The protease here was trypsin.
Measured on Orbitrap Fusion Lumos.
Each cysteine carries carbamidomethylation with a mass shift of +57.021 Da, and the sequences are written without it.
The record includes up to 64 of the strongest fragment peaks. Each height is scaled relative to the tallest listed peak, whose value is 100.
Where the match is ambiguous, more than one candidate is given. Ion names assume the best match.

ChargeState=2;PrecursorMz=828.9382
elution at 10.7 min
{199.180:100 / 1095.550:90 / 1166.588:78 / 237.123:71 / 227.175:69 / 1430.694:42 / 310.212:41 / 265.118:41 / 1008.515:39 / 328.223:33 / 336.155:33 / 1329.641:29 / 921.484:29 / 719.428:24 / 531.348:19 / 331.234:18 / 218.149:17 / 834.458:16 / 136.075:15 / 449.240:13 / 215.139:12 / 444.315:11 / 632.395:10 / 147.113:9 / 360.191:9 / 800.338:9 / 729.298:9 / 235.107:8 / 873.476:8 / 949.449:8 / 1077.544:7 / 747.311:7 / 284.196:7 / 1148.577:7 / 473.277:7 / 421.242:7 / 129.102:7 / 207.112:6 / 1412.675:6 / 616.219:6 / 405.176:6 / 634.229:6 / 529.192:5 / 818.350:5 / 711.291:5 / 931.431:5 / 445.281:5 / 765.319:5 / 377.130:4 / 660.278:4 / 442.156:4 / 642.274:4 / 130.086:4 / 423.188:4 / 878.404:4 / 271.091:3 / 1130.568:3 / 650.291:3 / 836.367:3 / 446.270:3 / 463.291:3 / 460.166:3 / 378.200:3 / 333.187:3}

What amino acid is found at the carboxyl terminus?
K, that is, lysine.

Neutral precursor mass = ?
1655.862 Da = 2 × (m/z − 1.00728).

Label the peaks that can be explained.
147.113 y1 | 218.149 y2 | 331.234 y3 | 444.315 y4 | 531.348 y5 | 632.395 y6 | 719.428 y7 | 834.458 y8 | 921.484 y9 | 1008.515 y10 | 1095.550 y11 | 1166.588 y12 | 1329.641 y13 | 1430.694 y14 | 227.175 b2 | 328.223 b3 | 129.102 y1-H2O | 130.086 y1-NH3 | 1077.544 y11-H2O | 1148.577 y12-H2O | 1412.675 y14-H2O | 310.212 b3-H2O | 473.277 b4-H2O | 199.180 a2 | 207.112 int(YA-CO) | 215.139 int(IT) | 235.107 int(YA) | 237.123 int(TY-CO) | 265.118 int(TY) | 336.155 int(TYA) | 360.191 int(ITY-H2O) | 377.130 int(SSSD) | 378.200 int(ITY) | 423.188 int(TYAS) | 449.240 int(ITYA) | 136.075 immonium Y

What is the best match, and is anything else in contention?
IITYASSSDSTSLLAK (0.99)

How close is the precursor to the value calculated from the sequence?
The m/z should be 828.9382 in theory, so the error is 0.0 ppm.

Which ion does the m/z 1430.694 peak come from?
The peak at m/z 1430.694 is assigned to y14, which represents the last 14 residues (TYASSSDSTSLLAK), charge 1+.

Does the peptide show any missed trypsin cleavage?
Missed cleavages: none.